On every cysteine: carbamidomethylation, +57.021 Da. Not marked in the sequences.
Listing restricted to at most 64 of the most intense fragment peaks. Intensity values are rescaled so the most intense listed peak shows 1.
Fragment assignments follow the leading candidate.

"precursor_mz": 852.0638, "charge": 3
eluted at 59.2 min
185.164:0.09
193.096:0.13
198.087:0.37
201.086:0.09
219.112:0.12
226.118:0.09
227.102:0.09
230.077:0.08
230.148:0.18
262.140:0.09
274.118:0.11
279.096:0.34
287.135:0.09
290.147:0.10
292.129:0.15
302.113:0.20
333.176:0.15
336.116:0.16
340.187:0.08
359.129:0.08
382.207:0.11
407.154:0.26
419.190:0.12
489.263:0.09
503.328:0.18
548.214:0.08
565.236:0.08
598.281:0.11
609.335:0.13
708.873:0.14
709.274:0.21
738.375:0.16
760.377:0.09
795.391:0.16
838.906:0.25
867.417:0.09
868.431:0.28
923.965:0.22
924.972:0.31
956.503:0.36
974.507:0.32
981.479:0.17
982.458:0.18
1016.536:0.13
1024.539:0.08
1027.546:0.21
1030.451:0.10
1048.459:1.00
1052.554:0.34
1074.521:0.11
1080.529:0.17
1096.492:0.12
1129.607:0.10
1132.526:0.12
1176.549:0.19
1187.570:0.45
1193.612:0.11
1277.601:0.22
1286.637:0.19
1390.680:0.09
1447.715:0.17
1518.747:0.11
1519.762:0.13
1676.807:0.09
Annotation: 262.140 [y2]; 333.176 [y3]; 709.274 [y6]; 1048.459 [y9]; 1176.549 [y10]; 1390.680 [y12]; 1447.715 [y13]; 1518.747 [y14]; 795.391 [y15++]; 1676.807 [y16]; 838.906 [y16++]; 923.965 [y18++]; 981.479 [y19++]; 1074.521 [y20++]; 292.129 [b3]; 407.154 [b4]; 1277.601 [b13]; 1030.451 [y9-H2O]; 274.118 [b3-H2O]; 287.135 [internal-SAAG]; 336.116 [internal-GYD]; 340.187 [internal-PLE]; 1519.762 [y14 iso1]
Rank 1: AGYDWDGISAAGLTKPLETCDADK - 99%
Mods: only the fixed ones; Calculated monoisotopic mass: 2553.1693 Da; Bond coverage: 15 of 23; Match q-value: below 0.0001; Organism: Phaeodactylum tricornutum; Order taken from the database: A1-Y3, G7-I8, P16-E18, T19-D21, D23-K24

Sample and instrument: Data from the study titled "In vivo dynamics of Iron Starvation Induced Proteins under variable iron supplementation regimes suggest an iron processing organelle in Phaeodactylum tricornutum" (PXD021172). Sample: Phaeodactylum tricornutum. The sample: material: cells. Protein digestion was performed with trypsin. The spectra were recorded on Q Exactive Plus.